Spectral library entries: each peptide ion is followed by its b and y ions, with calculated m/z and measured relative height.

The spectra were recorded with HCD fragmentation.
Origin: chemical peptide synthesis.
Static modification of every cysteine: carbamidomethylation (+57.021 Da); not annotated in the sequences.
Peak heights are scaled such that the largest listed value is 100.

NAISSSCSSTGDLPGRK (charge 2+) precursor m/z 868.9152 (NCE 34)
186.087 = 80 [b(2)]
299.171 = 52 [b(3)]
386.203 = 8 [b(4)]
457.288 = 67 [y(4)]
560.267 = 8 [b(6)]
570.372 = 69 [y(5)]
632.801 = 8 [y(12)(2+)]
676.317 = 10 [y(13)(2+)]
685.399 = 10 [y(6)]
719.833 = 16 [y(14)(2+)]
742.421 = 16 [y(7)]
776.375 = 11 [y(15)(2+)]
843.468 = 8 [y(8)]
930.500 = 20 [y(9)]
1017.532 = 37 [y(10)]
1177.563 = 30 [y(11)]
1264.595 = 32 [y(12)]
1351.627 = 38 [y(13)]
1434.617 = 9 [b(15)]
1438.659 = 100 [y(14)]
1551.743 = 7 [y(15)]

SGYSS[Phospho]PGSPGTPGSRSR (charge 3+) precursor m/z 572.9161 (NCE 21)
145.061 = 3 [b(2)]
308.124 = 20 [b(3)]
330.183 = 5 [y(6)(2+)]
395.156 = 7 [b(4)]
457.744 = 28 [y(9)(2+)]
501.260 = 4 [y(10)(2+)]
529.771 = 6 [y(11)(2+)]
562.154 = 2 [b(5)]
578.297 = 100 [y(12)(2+)]
661.796 = 21 [y(13)(2+)]
705.312 = 57 [y(14)(2+)]
786.844 = 9 [y(15)(2+)]
803.261 = 1 [b(8)]
815.354 = 3 [y(16)(2+)]

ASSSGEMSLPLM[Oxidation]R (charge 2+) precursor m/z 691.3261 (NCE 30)
159.076 = 11 [b(2)]
175.119 = 7 [y(1)]
246.108 = 1 [b(3)]
322.154 = 3 [y(2)]
333.140 = 3 [b(4)]
390.162 = 2 [b(5)]
432.228 = 2 [y(7)(2+)]
435.238 = 3 [y(3)]
519.205 = 7 [b(6)]
532.291 = 100 [y(4)]
645.375 = 23 [y(5)]
650.245 = 3 [b(7)]
732.407 = 58 [y(6)]
737.277 = 2 [b(8)]
850.361 = 2 [b(9)]
863.448 = 47 [y(7)]
992.490 = 15 [y(8)]
1049.512 = 29 [y(9)]
1136.544 = 13 [y(10)]
1223.576 = 6 [y(11)]

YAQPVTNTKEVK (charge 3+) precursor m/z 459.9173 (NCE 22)
147.113 = 1 [y(1)]
235.108 = 21 [b(2)]
246.181 = 6 [y(2)]
363.166 = 12 [b(3)]
410.232 = 5 [y(7)(2+)]
459.766 = 4 [y(8)(2+)]
508.293 = 100 [y(9)(2+)]
566.785 = 2 [b(10)(2+)]
572.322 = 17 [y(10)(2+)]
607.841 = 13 [y(11)(2+)]
819.457 = 3 [y(7)]
1015.578 = 2 [y(9)]

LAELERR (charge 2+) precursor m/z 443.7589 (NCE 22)
175.119 = 20 [y(1)]
185.128 = 19 [b(2)]
287.177 = 36 [y(4)(2+)]
314.171 = 16 [b(3)]
331.220 = 100 [y(2)]
351.698 = 14 [y(5)(2+)]
387.217 = 19 [y(6)(2+)]
427.255 = 5 [b(4)]
556.298 = 36 [b(5)]
573.347 = 5 [y(4)]
702.389 = 9 [y(5)]
712.399 = 24 [b(6)]
773.426 = 3 [y(6)]

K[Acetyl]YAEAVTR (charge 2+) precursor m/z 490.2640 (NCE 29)
175.119 = 4 [y(1)]
276.167 = 6 [y(2)]
334.176 = 19 [b(2)]
375.235 = 4 [y(3)]
405.213 = 12 [b(3)]
446.272 = 16 [y(4)]
534.256 = 2 [b(4)]
575.315 = 21 [y(5)]
646.352 = 100 [y(6)]
704.361 = 1 [b(6)]
809.415 = 35 [y(7)]

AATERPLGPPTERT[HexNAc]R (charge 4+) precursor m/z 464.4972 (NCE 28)
143.081 = 9 [b(2)]
318.177 = 2 [y(3)(2+)]
481.749 = 3 [y(6)(2+)]
494.939 = 5 [y(11)(3+)]
530.275 = 3 [y(7)(2+)]
537.953 = 13 [y(12)(3+)]
558.786 = 4 [y(8)(2+)]
571.636 = 100 [y(13)(3+)]
595.315 = 38 [y(14)(3+)]
615.328 = 1 [y(9)(2+)]
663.854 = 6 [y(10)(2+)]

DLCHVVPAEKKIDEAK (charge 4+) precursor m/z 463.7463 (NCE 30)
147.113 = 7 [y(1)]
218.150 = 14 [y(2)]
229.118 = 6 [b(2)]
313.142 = 4 [b(5)(2+)]
347.193 = 5 [y(3)]
352.203 = 1 [y(6)(2+)]
362.676 = 2 [b(6)(2+)]
376.880 = 27 [y(10)(3+)]
416.250 = 7 [y(7)(2+)]
462.219 = 3 [y(4)]
480.772 = 3 [y(8)(2+)]
488.612 = 7 [y(13)(3+)]
516.290 = 13 [y(9)(2+)]
526.208 = 15 [b(4)]
541.956 = 44 [y(14)(3+)]
564.817 = 100 [y(10)(2+)]
575.304 = 7 [y(5)]
579.650 = 3 [y(15)(3+)]
614.351 = 6 [y(11)(2+)]
625.276 = 30 [b(5)]
639.337 = 1 [b(11)(2+)]
663.885 = 4 [y(12)(2+)]
703.398 = 6 [y(6)]
724.345 = 6 [b(6)]
831.493 = 3 [y(7)]
960.536 = 3 [y(8)]
1031.573 = 1 [y(9)]

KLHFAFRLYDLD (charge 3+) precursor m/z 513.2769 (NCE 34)
134.045 = 51 [y(1)]
242.186 = 5 [b(2)]
247.129 = 6 [y(2)]
299.179 = 2 [b(5)(2+)]
379.245 = 11 [b(3)]
450.764 = 3 [b(7)(2+)]
507.306 = 3 [b(8)(2+)]
588.837 = 5 [b(9)(2+)]
597.351 = 2 [b(5)]
646.351 = 100 [b(10)(2+)]
702.893 = 10 [b(11)(2+)]
941.473 = 1 [y(7)]
1291.695 = 1 [b(10)]

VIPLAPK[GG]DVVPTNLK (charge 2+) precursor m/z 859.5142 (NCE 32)
147.113 = 8 [y(1)]
213.160 = 11 [b(2)]
260.197 = 6 [y(2)]
310.213 = 8 [b(3)]
374.240 = 5 [y(3)]
494.334 = 3 [b(5)]
564.325 = 3 [y(9)(2+)]
572.340 = 68 [y(5)]
612.851 = 100 [y(10)(2+)]
648.370 = 35 [y(11)(2+)]
671.409 = 11 [y(6)]
753.438 = 42 [y(13)(2+)]
770.477 = 8 [y(7)]
885.504 = 13 [y(8)]
1127.642 = 4 [y(9)]
1224.695 = 64 [y(10)]
1295.732 = 18 [y(11)]
1408.816 = 4 [y(12)]
1505.869 = 8 [y(13)]